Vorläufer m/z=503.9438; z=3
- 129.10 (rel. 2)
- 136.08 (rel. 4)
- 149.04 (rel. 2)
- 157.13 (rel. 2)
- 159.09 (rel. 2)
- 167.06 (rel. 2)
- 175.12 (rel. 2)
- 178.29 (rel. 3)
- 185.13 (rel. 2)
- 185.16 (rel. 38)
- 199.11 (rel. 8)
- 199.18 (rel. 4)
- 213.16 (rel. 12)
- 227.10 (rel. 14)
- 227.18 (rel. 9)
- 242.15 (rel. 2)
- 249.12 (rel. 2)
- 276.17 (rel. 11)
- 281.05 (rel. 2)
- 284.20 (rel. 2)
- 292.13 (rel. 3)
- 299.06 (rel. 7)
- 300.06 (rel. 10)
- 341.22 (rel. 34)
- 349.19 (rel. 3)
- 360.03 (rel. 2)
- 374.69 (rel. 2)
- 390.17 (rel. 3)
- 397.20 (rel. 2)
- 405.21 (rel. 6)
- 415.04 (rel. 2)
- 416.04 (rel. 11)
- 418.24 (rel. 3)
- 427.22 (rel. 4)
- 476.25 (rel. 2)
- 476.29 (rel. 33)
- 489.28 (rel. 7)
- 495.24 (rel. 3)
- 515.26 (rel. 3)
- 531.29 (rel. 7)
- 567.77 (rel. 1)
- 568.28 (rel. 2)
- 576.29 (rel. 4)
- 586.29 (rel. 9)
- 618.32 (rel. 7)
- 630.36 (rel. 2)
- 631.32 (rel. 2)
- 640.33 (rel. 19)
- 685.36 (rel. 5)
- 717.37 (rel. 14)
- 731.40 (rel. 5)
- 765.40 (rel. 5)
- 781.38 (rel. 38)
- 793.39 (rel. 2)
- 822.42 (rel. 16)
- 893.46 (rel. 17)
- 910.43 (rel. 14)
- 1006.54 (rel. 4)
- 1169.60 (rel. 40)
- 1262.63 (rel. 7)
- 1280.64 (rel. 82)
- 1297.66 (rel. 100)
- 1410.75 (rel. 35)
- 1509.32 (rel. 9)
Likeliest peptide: VIQYLAHVASSH[+57.0215]K - 70%
Neutral mass: 1508.810 Da
Matched peaks: y_1-H2O 129.10, imm(Y) 136.08, int LA-CO 157.13, int LA 185.13, a_2 185.16, b_2 213.16, int IQ 242.15, int QY 292.13, b_3 341.22, int IQY 405.21, int QYLA 476.25, b_9-H2O 2+ 489.28, y_4 515.26, y_5-H2O 568.28, y_10-H2O 2+ 576.29, y_5 586.29, y_11-H2O 2+ 640.33, y_6 685.36, y_7 822.42, y_8 893.46, y_9 1006.54, y_10 1169.60, y_11-NH3 1280.64, y_11 1297.66, y_12 1410.75

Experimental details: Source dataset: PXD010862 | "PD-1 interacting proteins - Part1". The material is from Mus musculus. Digestion: trypsin. Acquired on Orbitrap Fusion Lumos. Charge deconvolution was applied to those fragments whose charge was readable.